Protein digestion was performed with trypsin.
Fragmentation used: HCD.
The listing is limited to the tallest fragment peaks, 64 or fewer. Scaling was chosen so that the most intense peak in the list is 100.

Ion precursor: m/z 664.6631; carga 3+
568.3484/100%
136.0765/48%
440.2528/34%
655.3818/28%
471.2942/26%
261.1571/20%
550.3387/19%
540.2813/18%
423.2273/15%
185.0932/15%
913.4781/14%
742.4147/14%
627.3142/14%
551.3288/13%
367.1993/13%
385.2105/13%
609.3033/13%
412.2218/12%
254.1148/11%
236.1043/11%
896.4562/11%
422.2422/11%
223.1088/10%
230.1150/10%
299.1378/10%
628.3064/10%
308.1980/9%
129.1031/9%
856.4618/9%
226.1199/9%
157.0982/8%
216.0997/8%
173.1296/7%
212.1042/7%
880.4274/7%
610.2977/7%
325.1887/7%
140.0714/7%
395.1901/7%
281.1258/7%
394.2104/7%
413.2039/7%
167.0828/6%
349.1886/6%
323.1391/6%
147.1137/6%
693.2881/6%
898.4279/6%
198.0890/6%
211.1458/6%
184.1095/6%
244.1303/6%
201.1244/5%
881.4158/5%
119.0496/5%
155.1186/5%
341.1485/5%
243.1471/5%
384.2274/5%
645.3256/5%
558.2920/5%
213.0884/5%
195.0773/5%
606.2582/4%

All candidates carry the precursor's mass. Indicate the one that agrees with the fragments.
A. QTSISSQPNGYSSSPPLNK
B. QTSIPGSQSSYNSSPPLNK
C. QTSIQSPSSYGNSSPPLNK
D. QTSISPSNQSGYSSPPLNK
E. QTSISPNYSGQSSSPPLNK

C = QTSIQSPSSYGNSSPPLNK. Matched b and y ions: 7 for A, 8 for B, 11 for C, 7 for D and 7 for E.

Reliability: 0.99
Fragment annotation: 568.3484 y5 | 136.0765 imm Y | 655.3818 y6 | 471.2942 y4 | 261.1571 y2 | 540.2813 b5-H2O | 185.0932 internal SP | 913.4781 y9 | 742.4147 y7 | 627.3142 b6-H2O | 412.2218 b4-H2O | 896.4562 y9-NH3 | 422.2422 internal PPLN | 230.1150 b2 | 299.1378 b3-H2O | 308.1980 internal PPL | 129.1031 y1-H2O | 856.4618 y8 | 157.0982 internal SP-CO | 216.0997 internal QS | 173.1296 internal SI-CO | 212.1042 b2-H2O | 325.1887 internal PLN | 413.2039 b4-NH3 | 167.0828 internal SP-H2O | 147.1137 y1 | 898.4279 b9-H2O | 198.0890 internal QS-H2O | 211.1458 internal PL | 244.1303 y2-NH3 | 201.1244 internal SI | 243.1471 y2-H2O | 645.3256 b6 | 558.2920 b5 | 213.0884 b2-NH3 | 606.2582 internal PSSYGN